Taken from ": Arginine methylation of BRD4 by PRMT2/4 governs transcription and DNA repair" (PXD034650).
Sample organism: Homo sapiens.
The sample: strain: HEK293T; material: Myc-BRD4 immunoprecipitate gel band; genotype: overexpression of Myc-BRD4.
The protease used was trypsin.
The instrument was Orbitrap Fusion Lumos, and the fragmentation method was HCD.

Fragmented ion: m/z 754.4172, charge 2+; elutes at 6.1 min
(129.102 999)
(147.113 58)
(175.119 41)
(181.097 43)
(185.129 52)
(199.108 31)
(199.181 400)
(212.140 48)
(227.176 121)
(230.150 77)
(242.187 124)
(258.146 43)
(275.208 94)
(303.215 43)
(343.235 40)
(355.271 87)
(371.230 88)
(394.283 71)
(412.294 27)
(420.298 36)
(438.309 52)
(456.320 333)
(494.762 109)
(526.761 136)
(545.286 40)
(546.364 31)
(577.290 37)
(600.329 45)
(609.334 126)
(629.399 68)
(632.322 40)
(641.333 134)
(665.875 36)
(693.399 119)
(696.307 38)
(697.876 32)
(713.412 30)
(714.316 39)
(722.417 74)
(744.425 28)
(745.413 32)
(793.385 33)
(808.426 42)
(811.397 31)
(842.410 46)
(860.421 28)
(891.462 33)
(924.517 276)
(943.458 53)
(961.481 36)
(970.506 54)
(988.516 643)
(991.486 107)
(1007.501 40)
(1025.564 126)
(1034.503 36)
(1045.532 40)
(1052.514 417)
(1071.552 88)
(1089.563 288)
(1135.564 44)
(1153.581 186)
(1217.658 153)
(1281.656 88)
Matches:
1. IIKTPM(ox)DM(ox)GTIKK (confidence 0.99)
Modifications: oxidation on M6 and oxidation on M8
Monoisotopic mass: 1506.8150 Da
Error: +3.2 ppm
Backbone bonds with an ion: 9 of 12
From protein: Bromodomain-containing protein 4 (BRD4, O60885)
Location: 100-112
Protein's organism: Homo sapiens
Measured neutral mass: 1506.820 Da
Assigned peaks:
- 147.11: y1
- 275.21: y2
- 546.36: y5
- 693.40: y6
- 808.43: y7
- 1052.51: y9
- 526.76: y9 2+
- 577.29: y10 2+
- 1281.66: y11
- 641.33: y11 2+
- 697.88: y12 2+
- 227.18: b2
- 355.27: b3
- 456.32: b4
- 129.10: y1-H2O
- 629.40: y6-CH4SO
- 744.43: y7-CH4SO
- 891.46: y8-CH4SO
- 988.52: y9-CH4SO
- 1034.50: y9-H2O
- 494.76: y9-CH4SO 2+
- 1089.56: y10-CH4SO
- 545.29: y10-CH4SO 2+
- 1217.66: y11-CH4SO
- 609.33: y11-CH4SO 2+
- 632.32: y11-H2O 2+
- 665.88: y12-CH4SO 2+
- 438.31: b4-H2O
- 199.18: a2
- 722.42: precursor-CH4SO 2+
- 745.41: precursor-H2O 2+
- 343.24: IKT internal